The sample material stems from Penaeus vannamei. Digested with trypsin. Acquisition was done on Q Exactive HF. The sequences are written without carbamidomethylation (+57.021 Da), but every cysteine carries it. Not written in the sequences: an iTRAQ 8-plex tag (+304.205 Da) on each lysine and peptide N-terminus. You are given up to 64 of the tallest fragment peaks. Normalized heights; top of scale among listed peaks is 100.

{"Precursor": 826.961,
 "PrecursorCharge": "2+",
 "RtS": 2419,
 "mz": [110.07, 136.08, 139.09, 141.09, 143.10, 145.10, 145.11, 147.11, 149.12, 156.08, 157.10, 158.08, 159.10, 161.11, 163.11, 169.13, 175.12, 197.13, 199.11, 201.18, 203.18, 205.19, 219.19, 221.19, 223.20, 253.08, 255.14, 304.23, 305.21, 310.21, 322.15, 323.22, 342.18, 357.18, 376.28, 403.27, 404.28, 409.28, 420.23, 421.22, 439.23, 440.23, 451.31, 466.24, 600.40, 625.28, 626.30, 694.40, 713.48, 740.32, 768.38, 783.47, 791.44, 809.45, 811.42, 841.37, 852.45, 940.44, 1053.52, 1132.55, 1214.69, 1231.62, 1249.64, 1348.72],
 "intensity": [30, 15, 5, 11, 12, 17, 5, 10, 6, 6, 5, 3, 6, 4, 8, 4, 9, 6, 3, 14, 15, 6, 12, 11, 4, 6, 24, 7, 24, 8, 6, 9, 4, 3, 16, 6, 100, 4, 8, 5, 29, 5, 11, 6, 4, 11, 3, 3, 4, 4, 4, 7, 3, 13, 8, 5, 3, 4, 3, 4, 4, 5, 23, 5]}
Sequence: VPVIVTDGEPSHV (99%)
Share of listed intensity explained: 48%
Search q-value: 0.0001
From protein: Neural-cadherin (C7M84_013360, A0A3R7PEK9)
Residues: 911-923
Observed mass: 1651.907 Da
Peptide ends: one end was not made by the enzyme
Residues whose order the peaks leave open: P2-V3, G8-E9, H12-V13
Annotated peaks: 110.07: immonium H; 169.13: internal PV-CO; 197.13: internal PV; 255.14: y(2); 310.21: internal PVI; 322.15: internal PSH; 342.18: y(3); 376.28: a(1); 404.28: b(1); 409.28: internal PVIV; 421.22: y(4)-H2O; 439.23: y(4); 600.40: b(3); 625.28: y(6); 713.48: b(4); 740.32: y(7); 841.37: y(8); 940.44: y(9); 1053.52: y(10); 1214.69: b(9); 1231.62: y(12)-H2O; 1249.64: y(12)